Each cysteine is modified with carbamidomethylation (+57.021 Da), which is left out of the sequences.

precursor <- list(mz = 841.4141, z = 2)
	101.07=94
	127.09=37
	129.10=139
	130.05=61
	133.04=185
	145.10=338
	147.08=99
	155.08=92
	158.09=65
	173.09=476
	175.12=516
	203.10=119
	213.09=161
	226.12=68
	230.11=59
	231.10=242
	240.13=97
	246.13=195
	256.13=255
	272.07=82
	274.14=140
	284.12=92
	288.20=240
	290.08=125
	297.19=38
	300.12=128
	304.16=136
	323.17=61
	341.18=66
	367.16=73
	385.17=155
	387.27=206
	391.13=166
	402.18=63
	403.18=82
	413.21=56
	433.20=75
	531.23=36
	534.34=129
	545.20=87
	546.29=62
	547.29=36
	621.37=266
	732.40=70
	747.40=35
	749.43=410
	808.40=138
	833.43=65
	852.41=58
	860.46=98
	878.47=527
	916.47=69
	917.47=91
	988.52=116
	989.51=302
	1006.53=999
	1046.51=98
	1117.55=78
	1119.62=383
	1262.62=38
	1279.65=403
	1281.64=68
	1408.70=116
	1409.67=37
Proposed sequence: TATECIQEQSFVIR [99%]
Modified residues: only the fixed ones; Formula: C71H116N20O25S; Theoretical neutral mass: 1680.8141 Da; Mass error: -0.3 ppm; Bonds covered: 11 of 13; Residues the ladder does not order: T1-A2, T3-E4
Peak labels: 175.12 -> y1 +R, 288.20 -> y2 +I, 387.27 -> y3 +V, 534.34 -> y4 +F, 621.37 -> y5 +S, 749.43 -> y6 +Q, 878.47 -> y7 +E, 1006.53 -> y8 +Q, 1119.62 -> y9 +I, 1279.65 -> y10 +C, 173.09 -> b2 +TA, 403.18 -> b4 +TE, 158.09 -> y1-17, 732.40 -> y6-17, 860.46 -> y7-18, 988.52 -> y8-18, 989.51 -> y8-17, 1262.62 -> y10-17, 155.08 -> b2-18, 256.13 -> b3-18, 385.17 -> b4-18, 545.20 -> b5-18, 145.10 -> a2, 203.10 -> TE-28 internal, 213.09 -> TE-18 internal, 231.10 -> TE internal, 272.07 -> EC-18 internal, 290.08 -> EC internal, 391.13 -> TEC internal, 402.18 -> CIQ internal, 101.07 -> Imm-Q, 133.04 -> Imm-C(cam)

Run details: This sample is of Homo sapiens origin. The study characterises protein phosphorylation changes in human primary macrophages infected with influenza A virus (H3N2 Udorn) for 6 hours, compared with uninfected cells. Digested lysates were fractionated by strong cation exchange, and the fractions were phosphopeptide-enriched and analysed by LC-MS/MS. Conditions of this sample: material: primary macrophages; treatment: influenza A virus infection (H3N2 Udorn); time: 6 h; extract: phosphopeptide enrichment (iron affinity); method: Q Exactive positive DDA top10 HCD, 110 min gradient. Fragment ions were generated by HCD.